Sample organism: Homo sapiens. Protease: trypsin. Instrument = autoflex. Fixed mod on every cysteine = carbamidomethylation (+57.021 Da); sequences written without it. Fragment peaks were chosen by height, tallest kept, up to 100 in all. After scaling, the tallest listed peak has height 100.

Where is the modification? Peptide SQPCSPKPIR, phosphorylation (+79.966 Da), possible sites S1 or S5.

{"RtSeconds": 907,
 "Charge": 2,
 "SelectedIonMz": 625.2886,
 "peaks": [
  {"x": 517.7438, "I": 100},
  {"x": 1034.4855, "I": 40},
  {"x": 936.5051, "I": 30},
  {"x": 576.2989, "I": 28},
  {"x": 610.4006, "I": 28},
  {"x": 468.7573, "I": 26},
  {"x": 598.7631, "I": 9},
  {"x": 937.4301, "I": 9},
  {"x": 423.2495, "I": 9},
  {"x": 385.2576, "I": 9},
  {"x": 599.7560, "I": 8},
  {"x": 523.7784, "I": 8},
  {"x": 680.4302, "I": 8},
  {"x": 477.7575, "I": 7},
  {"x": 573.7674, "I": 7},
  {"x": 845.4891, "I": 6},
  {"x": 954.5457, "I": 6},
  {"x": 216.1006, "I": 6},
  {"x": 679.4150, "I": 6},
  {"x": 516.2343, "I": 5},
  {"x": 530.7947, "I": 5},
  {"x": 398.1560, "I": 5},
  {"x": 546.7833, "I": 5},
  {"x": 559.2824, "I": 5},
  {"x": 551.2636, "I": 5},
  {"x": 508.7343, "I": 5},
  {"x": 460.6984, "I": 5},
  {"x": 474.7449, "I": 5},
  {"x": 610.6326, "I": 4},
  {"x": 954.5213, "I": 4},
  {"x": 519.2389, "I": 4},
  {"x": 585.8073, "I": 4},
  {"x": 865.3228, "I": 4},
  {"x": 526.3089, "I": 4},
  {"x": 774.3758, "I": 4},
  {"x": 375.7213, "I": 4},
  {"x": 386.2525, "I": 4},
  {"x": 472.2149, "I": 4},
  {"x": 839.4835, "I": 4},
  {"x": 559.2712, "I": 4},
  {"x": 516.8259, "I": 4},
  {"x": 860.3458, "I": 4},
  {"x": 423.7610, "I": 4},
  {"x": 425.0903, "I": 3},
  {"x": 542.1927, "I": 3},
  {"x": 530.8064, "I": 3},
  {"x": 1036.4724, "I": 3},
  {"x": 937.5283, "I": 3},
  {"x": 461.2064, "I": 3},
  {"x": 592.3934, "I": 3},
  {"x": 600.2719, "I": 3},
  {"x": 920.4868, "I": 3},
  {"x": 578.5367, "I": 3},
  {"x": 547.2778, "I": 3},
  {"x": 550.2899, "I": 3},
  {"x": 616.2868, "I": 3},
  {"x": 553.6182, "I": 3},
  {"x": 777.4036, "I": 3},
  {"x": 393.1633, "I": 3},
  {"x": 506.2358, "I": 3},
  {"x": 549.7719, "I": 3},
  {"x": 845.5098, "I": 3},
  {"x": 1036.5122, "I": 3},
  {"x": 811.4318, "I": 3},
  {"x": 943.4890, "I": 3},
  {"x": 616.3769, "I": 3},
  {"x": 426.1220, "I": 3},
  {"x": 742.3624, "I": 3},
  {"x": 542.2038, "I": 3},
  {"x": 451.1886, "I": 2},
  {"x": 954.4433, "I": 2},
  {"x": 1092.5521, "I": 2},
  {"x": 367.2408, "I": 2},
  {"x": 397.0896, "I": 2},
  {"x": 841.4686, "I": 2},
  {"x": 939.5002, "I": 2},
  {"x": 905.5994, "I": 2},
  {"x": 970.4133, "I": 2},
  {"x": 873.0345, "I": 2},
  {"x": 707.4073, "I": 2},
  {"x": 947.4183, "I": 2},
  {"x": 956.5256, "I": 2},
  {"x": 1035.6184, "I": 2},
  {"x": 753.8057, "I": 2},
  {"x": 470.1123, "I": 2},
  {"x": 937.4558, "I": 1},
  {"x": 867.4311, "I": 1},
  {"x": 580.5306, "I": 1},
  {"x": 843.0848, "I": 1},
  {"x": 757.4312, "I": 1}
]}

Fits S5, not S1: y8²⁺ at 517.7438, y7 at 937.4301 and y8 at 1034.4855. Answer: S5 (SQPCS(+79.97)PKPIR).

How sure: 0.99
Marked peaks:
b2 216.10
y3 385.26
int. PCS(+79.97) 425.09
y7-NH3²⁺ 460.70
y8-H3PO4²⁺ 468.76
y8-H2O²⁺ 508.73
y8²⁺ 517.74
b5-H3PO4 542.20
parent-H3PO4²⁺ 576.30
y5 610.40
parent-H2O²⁺ 616.29
y6-H3PO4 679.42
y6 777.40
b7 865.32
y8-H3PO4 936.51
y7 937.43
y8 1034.49